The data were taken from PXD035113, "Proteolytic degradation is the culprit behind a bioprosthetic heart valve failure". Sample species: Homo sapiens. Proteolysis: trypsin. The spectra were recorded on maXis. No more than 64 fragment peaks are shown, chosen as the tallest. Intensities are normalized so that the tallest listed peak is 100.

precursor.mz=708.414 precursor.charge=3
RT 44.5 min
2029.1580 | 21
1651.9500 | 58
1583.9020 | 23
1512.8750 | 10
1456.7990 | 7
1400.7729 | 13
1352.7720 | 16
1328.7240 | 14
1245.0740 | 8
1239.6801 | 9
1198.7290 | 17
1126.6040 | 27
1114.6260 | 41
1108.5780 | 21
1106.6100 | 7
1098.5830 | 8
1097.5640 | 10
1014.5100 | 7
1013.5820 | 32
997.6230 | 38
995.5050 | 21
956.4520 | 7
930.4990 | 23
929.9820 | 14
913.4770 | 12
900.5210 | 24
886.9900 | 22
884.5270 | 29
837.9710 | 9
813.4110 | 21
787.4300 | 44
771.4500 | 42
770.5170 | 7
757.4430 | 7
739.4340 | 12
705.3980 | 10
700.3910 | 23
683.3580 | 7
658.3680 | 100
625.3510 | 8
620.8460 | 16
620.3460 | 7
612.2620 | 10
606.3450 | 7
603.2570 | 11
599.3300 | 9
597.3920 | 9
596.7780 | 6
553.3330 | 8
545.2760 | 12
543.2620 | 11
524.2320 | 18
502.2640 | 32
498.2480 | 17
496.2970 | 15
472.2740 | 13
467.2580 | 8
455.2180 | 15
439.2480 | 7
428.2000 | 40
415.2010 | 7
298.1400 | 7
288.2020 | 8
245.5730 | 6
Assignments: 658.3680 = y6 | 1651.9500 = y15 | 771.4500 = y7 | 997.6230 = y9 | 884.5270 = y8 | 1126.6040 = b10 | 1108.5780 = b10-H2O | 813.4110 = b7 | 995.5050 = b9-H2O | 498.2480 = b9-H2O 2+ | 1352.7720 = b12 | 472.2740 = b4 | 1239.6801 = b11 | 620.3460 = b11 2+
ID: TKEIPDEISILLLGVAHFK
Probability correct: 90%
Runners-up: none close
Chemical formula: C99H163N23O28
Taxon: Homo sapiens